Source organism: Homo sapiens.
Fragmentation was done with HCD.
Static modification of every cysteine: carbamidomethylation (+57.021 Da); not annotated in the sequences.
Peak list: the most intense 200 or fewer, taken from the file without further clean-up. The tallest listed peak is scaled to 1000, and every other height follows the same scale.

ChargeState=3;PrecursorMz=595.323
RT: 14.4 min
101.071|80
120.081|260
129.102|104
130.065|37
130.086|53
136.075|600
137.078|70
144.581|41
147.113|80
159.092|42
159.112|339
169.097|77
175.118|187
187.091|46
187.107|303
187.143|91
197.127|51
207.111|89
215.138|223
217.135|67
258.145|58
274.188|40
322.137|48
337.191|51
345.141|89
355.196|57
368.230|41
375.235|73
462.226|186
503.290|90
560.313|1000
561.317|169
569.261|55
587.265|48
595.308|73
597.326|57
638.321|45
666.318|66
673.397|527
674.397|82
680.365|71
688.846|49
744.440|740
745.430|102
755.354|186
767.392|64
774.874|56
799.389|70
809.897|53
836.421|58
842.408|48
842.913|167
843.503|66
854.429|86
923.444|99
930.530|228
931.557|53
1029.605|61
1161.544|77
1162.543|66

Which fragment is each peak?
y1 +R = 175.118; y2 +V = 274.188; y3 +T = 375.235; y4 +Q = 503.290; y5 +G = 560.313; y6 +L = 673.397; y7 +A = 744.440; y8 +V = 843.503; y9 +S = 930.530; y10 +V = 1029.605; b5 = 587.265; b7 +PA = 755.354; b8 +V = 854.429; b5-18 = 569.261; b6-18 = 666.318; b8-18 = 836.421; b9-18 = 923.444; a2 = 215.138; internal-VS-28 = 159.112; internal-PA = 169.097; internal-VS = 187.107; internal-AVS = 258.145; internal-TQD = 345.141; internal-PAVS = 355.196; imm Q = 101.071; y5+i = 561.317; y6+i = 674.397

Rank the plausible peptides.
#1 ELTQDPAVSVALGQTVR: 99%

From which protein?
Immunoglobulin lambda variable 3-19 (IGLV3-19, P01714), residues 22 to 38.